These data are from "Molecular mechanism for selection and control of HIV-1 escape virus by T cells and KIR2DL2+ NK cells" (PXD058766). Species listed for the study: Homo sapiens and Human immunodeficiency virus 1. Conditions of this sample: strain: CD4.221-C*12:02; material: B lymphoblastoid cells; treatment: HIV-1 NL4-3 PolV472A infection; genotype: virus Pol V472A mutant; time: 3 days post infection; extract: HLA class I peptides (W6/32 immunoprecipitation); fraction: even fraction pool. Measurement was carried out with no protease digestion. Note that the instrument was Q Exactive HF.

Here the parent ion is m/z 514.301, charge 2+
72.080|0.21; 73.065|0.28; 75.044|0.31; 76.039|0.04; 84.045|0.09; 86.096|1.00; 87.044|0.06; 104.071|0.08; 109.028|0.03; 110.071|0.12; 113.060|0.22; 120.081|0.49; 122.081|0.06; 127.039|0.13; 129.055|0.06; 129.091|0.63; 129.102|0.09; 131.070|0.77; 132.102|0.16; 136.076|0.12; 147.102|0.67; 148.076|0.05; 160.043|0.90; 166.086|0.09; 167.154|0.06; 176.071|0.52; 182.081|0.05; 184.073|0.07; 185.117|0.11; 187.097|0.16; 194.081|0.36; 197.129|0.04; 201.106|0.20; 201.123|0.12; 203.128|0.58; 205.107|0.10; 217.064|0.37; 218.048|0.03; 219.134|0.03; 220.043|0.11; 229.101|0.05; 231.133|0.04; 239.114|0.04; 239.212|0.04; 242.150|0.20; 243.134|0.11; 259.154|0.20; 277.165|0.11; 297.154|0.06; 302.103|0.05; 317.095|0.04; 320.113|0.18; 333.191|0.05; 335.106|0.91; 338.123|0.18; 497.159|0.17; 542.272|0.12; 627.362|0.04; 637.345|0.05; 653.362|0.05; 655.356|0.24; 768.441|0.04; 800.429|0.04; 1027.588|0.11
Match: HTVGFILQL
Confidence in the match: 95%
Mods: none
Elemental formula: C49H78N12O12
Matched intensity: 24%
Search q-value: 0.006
Source protein: Nucleoporin NUP188 (NUP188, Q5SRE5)
Location: 1451-1459
Observed mass: 1026.587 Da
Assignments:
- 132.10: y(1)
- 239.11: b(2)
- 542.27: b(5)
- 655.36: b(6)
- 768.44: b(7)
- 242.15: y(2)-H2O
- 243.13: y(2)-NH3
- 637.35: b(6)-H2O
- 627.36: a(6)
- 1027.59: parent
- 72.08: imm V
- 84.05: imm Q-NH3
- 86.10: imm L/I
- 110.07: imm H
- 120.08: imm F